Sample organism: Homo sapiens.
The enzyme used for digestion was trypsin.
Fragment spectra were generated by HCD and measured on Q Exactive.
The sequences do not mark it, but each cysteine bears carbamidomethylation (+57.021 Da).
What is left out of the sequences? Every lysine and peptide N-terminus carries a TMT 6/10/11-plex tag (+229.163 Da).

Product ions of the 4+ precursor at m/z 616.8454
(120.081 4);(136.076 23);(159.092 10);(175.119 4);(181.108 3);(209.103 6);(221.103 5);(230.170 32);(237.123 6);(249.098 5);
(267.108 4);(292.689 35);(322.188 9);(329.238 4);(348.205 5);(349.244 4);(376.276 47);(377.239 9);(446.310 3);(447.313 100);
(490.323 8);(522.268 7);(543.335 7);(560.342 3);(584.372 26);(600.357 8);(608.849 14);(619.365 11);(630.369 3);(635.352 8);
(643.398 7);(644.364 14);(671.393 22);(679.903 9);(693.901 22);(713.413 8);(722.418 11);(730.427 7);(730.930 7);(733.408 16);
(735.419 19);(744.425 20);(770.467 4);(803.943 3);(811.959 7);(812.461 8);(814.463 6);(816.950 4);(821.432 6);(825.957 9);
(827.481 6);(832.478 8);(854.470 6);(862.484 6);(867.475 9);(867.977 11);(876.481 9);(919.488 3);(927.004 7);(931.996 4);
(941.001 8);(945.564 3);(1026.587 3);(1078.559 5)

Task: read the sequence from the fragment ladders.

At charge 4+, a precursor m/z of 616.8454 gives a neutral mass of 2463.352 Da.

The y-ion series, read from the C-terminus, with a start of 19.018 (water plus a proton):
y1 376.276: +357.258 = K(+229.16)
y2 447.313: +71.037 = A
y3 584.372: +137.059 = H
y4 713.413: +129.041 = E
y5 814.463: +101.050 = T
Step from the final y ion to the whole peptide (MH+): 1649.90 = a gap (residues unknown)

b ladder, starting at 1.007 for a proton, read from the N-terminus:
b1 377.239: +376.232 = F with the terminal +229.16
b2 490.323: +113.084 = L/I
b3 619.365: +129.042 = E
b4 733.408: +114.043 = N
b5 832.478: +99.070 = V
b6 945.564: +113.086 = L/I

Across the two ladders, b 945.564 to the complement of y 814.463: 705.34 = a gap (residues unknown)

Combined: FLENVL{705.34}TEHAK. These steps give only the mass of each gap. Read L as L or I.

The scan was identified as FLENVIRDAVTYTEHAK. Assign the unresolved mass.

RDAVTY weighs 705.345, for the gap of 705.34.
Peptide mass: 2463.353 Da (calculated).

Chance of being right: 99%
Assignments:
- 120.08: Imm-F
- 136.08: Imm-Y
- 181.11: internal-HA-CO
- 209.10: internal-HA
- 230.17: whole tag
- 249.10: internal-EH-H2O
- 267.11: internal-EH
- 292.69: y3^2+
- 348.21: y4-H2O^2+
- 349.24: a1
- 376.28: y1
- 377.24: b1
- 447.31: y2
- 490.32: b2
- 584.37: y3
- 608.85: b8^2+
- 619.37: b3
- 644.36: b9^2+
- 693.90: b10^2+
- 713.41: y4
- 733.41: b4
- 735.42: b11-H2O^2+
- 744.43: b11^2+
- 814.46: y5
- 816.95: y12^2+
- 825.96: b12^2+
- 832.48: b5
- 867.48: b13-H2O^2+
- 867.98: b13-H2O^2+ isotope
- 876.48: b13^2+
- 932.00: b14-H2O^2+
- 941.00: b14^2+
- 945.56: b6